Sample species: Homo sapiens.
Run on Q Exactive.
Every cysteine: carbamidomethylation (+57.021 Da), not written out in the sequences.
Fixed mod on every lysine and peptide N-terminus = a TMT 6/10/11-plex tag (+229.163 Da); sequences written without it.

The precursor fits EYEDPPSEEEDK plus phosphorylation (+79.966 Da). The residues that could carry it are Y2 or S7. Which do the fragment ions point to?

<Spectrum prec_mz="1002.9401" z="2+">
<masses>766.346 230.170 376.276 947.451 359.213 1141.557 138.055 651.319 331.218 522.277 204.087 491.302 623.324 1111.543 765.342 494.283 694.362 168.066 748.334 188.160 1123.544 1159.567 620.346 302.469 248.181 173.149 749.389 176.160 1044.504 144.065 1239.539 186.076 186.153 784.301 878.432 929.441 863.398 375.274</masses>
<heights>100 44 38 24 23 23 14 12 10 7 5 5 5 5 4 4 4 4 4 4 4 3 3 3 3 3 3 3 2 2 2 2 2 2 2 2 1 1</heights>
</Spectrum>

The ion evidence from b2 at 522.277, b3 at 651.319 and b4 at 766.346 matches a modified S7 and not a modification on Y2. The modified residue is S7: EYEDPPS[Phospho]EEEDK.

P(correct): 0.99
Ion assignments: whole tag (230.170) | a1 (331.218) | b1 (359.213) | y1 (376.276) | y2 (491.302) | a2 (494.283) | b2 (522.277) | y3 (620.346) | a3 (623.324) | b3 (651.319) | b4-H2O (748.334) | y4 (749.389) | b4 (766.346) | b5 (863.398) | y5 (878.432) | y6-H3PO4 (947.451) | y7-H3PO4 (1044.504) | y8-H3PO4 (1141.557) | y8 (1239.539)